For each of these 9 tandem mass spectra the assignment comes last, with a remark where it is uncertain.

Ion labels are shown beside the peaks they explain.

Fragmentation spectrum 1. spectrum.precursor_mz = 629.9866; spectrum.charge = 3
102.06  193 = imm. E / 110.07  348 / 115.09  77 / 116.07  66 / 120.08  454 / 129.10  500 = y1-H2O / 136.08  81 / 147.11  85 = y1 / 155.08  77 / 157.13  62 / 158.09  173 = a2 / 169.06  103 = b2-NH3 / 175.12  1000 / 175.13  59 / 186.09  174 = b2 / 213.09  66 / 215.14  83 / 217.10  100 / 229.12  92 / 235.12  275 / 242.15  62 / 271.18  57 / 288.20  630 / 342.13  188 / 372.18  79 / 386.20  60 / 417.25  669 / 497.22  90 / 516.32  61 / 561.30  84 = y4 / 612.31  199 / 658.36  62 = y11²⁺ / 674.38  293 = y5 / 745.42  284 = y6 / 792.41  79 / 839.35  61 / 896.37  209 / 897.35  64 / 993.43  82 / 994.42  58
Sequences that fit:
#1 ANEQEKAEELAIEREK picked at isotope +1	highly likely, 90%
PTMs: none
From protein: DUF1682 domain-containing protein (NCU06200, Q7SBC3)

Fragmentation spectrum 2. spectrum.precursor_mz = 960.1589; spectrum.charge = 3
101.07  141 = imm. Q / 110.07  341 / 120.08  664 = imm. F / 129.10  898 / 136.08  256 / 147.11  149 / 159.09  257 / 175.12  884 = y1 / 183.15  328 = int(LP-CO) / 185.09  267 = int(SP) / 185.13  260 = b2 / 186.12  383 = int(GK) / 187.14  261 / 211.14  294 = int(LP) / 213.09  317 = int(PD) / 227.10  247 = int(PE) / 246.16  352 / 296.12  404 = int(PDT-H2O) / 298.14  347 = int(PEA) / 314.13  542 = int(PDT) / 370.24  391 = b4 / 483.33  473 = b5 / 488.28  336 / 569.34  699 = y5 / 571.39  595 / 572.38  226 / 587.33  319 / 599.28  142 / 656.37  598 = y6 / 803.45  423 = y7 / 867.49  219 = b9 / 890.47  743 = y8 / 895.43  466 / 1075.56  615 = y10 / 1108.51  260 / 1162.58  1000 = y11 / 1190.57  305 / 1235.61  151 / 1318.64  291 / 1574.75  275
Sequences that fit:
#1 IAGKLPEASFTTSPDTVSGQSFSPSPIR picked at isotope +1	highly likely, 90%
PTMs: none
From protein: ATPase synthesis protein 25, mitochondrial (atp25, Q7SAC2)

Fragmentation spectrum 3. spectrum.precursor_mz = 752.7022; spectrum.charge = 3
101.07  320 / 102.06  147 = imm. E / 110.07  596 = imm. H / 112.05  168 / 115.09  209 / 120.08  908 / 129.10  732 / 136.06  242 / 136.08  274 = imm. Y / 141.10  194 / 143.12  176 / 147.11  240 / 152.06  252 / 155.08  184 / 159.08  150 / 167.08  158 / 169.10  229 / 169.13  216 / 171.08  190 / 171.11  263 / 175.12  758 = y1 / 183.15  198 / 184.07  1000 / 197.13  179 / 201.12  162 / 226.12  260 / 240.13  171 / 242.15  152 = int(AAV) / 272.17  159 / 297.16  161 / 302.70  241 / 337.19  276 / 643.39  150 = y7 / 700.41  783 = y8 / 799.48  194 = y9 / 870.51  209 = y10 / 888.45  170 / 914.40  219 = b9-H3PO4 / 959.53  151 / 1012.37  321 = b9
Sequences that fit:
#1 HYTTAS(ph)EAAITSAAVGAAAAALR picked at isotope +2	less likely, 35%
#2 HYTT(ph)ASEAAITSAAVGAAAAALR picked at isotope +2	less likely, 25%
#3 HYT(ph)TASEAAITSAAVGAAAAALR picked at isotope +2	less likely, 25%
#4 HY(ph)TTASEAAITSAAVGAAAAALR picked at isotope +2	less likely, 5%
These differ only in where the modification sits.
From protein: Dim2-associated protein 1 (dap-1, V5IMT0)

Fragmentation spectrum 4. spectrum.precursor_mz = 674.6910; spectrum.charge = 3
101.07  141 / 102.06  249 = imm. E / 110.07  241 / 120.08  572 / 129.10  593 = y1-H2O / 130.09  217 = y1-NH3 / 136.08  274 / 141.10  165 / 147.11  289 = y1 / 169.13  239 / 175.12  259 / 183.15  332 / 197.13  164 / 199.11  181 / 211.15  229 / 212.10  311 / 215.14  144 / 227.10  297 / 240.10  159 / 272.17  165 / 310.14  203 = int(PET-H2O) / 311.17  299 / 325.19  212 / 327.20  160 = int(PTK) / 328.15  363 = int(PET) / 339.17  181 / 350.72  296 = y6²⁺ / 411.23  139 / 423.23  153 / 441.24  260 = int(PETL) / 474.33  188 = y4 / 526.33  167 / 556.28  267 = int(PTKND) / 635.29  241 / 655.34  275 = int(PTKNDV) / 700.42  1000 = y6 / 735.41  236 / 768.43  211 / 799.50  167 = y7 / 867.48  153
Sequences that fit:
#1 STS(ph)VPTKNDVLVPETLLK picked at isotope +1	less likely, 20%
#2 S(ph)TSVPTKNDVLVPETLLK picked at isotope +1	less likely, 20%
#3 ST(ph)SVPTKNDVLVPETLLK picked at isotope +1	less likely, 10%
#4 other	about even, 50%
These differ only in where the modification sits.

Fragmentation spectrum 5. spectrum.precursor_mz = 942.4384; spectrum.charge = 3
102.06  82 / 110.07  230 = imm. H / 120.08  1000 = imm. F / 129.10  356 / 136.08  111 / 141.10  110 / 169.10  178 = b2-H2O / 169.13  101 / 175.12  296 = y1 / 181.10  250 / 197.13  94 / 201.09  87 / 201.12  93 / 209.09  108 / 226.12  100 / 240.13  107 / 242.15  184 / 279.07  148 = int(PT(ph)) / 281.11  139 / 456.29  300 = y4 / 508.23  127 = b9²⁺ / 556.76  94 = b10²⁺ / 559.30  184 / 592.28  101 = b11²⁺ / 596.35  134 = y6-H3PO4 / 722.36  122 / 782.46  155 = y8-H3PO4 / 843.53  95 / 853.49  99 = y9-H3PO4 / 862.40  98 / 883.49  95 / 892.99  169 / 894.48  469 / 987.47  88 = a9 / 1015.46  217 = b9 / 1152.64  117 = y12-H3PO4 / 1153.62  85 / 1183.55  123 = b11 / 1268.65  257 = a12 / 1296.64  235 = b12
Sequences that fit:
#1 SVHDRDSAFPALPT(ph)PTTASVAS(ph)PLAR picked at isotope +1	highly likely, 85%
#2 other	less likely, 15%
PTMs: phosphorylation on T14 and phosphorylation on S22
From protein: General negative regulator of transcription subunit 4 (NCU04073, Q7RZE6)

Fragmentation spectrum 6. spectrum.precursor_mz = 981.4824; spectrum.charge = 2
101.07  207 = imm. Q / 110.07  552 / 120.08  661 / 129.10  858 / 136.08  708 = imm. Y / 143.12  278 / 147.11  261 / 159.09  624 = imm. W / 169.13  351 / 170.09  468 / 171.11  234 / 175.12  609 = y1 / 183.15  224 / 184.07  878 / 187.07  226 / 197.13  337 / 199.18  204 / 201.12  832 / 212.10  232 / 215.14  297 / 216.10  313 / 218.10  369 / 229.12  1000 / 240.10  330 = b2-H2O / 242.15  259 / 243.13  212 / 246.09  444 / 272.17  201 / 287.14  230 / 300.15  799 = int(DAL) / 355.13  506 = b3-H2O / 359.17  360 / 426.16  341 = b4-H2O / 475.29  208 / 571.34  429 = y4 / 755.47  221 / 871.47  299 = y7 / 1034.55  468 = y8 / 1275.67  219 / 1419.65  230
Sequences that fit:
#1 EQDALEQ(deam)LYTAQPWIR	about even, 55%
#2 EQDALEQLYTAQPWIR picked at isotope +1	less likely, 20%
#3 other	less likely, 25%
The 1 Da shift has two readings: isotope or deamidation.

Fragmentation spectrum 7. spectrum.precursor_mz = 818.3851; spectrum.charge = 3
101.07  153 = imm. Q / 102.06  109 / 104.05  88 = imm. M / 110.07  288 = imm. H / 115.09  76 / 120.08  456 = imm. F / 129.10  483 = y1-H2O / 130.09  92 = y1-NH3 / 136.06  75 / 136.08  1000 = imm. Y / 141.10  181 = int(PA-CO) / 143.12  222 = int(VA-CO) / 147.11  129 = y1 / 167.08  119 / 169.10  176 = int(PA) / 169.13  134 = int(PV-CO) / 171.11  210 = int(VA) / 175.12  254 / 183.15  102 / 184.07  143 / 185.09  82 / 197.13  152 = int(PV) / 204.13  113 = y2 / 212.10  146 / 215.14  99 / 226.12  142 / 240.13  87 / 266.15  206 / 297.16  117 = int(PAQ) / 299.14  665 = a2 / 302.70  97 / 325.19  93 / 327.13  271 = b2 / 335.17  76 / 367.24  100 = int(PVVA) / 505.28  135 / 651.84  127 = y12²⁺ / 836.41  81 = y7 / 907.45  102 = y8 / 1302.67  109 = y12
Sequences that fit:
#1 YYASS(ph)PVVAMPAQVAHNFSFGK picked at isotope +2	more likely than not, 65%
#2 YYAS(ph)SPVVAMPAQVAHNFSFGK picked at isotope +2	less likely, 15%
#3 other	less likely, 20%
These differ only in where the modification sits.
From protein: Uncharacterized protein (NCU03569, Q1K4V5)

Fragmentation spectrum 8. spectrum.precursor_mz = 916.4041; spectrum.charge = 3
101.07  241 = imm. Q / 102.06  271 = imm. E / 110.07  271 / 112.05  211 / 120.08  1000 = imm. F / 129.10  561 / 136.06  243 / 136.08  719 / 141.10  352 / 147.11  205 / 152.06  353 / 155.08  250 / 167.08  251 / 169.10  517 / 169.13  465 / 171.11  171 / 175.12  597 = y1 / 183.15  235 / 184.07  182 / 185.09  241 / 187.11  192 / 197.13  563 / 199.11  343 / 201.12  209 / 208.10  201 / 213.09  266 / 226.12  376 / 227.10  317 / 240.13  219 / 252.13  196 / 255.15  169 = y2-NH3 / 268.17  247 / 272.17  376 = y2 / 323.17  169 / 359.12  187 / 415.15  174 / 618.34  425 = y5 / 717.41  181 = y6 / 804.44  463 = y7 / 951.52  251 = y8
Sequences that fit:
#1 GDVDAQSEISVEPDS(ph)DAFSVAQFPR picked at isotope +1	about even, 60%
#2 GDVDAQS(ph)EISVEPDSDAFSVAQFPR picked at isotope +1	less likely, 15%
#3 GDVDAQSEIS(ph)VEPDSDAFSVAQFPR picked at isotope +1	less likely, 10%
These differ only in where the modification sits.
From protein: SH3 domain-containing protein (NCU10905, A7UWG5)

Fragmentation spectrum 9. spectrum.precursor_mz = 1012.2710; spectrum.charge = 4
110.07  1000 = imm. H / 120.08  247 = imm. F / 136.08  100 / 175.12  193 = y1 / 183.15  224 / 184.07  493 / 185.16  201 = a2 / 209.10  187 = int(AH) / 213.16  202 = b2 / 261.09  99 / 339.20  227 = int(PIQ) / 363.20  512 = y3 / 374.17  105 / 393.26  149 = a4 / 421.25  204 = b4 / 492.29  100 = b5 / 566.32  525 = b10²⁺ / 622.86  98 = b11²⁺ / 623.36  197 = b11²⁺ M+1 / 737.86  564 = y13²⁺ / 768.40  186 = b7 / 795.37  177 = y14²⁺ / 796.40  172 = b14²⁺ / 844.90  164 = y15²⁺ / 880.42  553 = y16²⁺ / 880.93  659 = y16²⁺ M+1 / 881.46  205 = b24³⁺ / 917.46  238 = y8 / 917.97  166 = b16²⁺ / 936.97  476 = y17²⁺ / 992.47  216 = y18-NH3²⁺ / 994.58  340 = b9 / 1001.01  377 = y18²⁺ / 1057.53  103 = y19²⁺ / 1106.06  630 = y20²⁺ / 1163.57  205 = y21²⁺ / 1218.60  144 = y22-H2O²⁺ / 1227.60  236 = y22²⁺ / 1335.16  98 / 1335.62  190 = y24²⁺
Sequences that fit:
#1 IVAHAFEIIHLMTDQN(deam)PIQIAVDAIVNC(cam)GPREDSTR picked at isotope +1	more likely than not, 65%
#2 IVAHAFEIIHLMTDQNPIQIAVDAIVNC(cam)GPREDSTR picked at isotope +2	less likely, 25%
#3 other	less likely, 10%
The 1 Da shift has two readings: isotope or deamidation.
From protein: Small ribosomal subunit protein uS7 (rps-5, Q7RVI1)

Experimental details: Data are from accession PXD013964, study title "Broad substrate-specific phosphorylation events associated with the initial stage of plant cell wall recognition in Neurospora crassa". The analysed material came from Neurospora crassa. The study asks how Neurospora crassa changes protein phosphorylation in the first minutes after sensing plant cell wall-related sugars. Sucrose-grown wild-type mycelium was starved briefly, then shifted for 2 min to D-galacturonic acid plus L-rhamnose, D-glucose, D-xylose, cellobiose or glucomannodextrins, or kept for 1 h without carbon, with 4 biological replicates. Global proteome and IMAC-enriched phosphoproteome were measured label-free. The protease here was trypsin. MS/MS acquired on Q Exactive.